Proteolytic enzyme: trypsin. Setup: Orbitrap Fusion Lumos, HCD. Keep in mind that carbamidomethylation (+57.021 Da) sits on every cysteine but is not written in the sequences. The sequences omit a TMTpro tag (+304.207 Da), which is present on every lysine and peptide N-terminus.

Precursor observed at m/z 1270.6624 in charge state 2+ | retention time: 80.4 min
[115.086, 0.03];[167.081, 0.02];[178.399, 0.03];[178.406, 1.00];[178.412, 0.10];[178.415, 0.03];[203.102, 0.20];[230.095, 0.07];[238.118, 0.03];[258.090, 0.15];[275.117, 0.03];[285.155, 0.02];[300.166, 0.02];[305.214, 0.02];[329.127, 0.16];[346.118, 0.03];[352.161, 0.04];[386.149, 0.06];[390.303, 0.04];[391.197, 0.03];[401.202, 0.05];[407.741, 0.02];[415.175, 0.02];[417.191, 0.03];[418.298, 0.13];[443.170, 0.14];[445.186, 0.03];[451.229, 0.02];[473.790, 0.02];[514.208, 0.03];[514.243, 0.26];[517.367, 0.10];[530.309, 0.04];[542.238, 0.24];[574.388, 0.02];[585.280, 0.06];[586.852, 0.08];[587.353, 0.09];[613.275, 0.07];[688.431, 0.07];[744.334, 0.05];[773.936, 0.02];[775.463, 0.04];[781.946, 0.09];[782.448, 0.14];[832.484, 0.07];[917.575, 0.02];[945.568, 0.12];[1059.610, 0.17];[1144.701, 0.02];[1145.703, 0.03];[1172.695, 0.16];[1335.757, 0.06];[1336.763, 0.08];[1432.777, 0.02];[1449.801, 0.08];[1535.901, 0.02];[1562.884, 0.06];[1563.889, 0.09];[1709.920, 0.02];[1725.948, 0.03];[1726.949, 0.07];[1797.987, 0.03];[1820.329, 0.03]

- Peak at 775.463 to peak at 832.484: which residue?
  It works out to 57.021, which fits glycine (G) (residue mass 57.021).

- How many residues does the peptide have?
  Residue count: 22.

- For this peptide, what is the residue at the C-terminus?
  Serine, i.e. S.

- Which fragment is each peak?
  203.102 = y2, 744.334 = y8, 418.298 = b1, 517.367 = b2, 574.388 = b3, 688.431 = b4, 775.463 = b5, 832.484 = b6, 945.568 = b7, 1059.610 = b8, 1172.695 = b9, 1335.757 = b10, 1449.801 = b11, 1562.884 = b12, 1725.948 = b13, 1432.777 = b11-NH3, 390.303 = a1, 917.575 = a7, 1144.701 = a9, 285.155 = internal GLN, 329.127 = internal APC, 346.118 = internal CAGG, 386.149 = internal PCAG, 391.197 = internal NIY, 443.170 = internal PCAGG, 542.238 = internal PCAGGV, 305.214 = whole tag, 1336.763 = b10 13C, 1563.889 = b12 13C

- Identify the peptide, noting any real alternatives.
  * IVGNSGLNIYNLYAPCAGGVPS (prob. 0.99)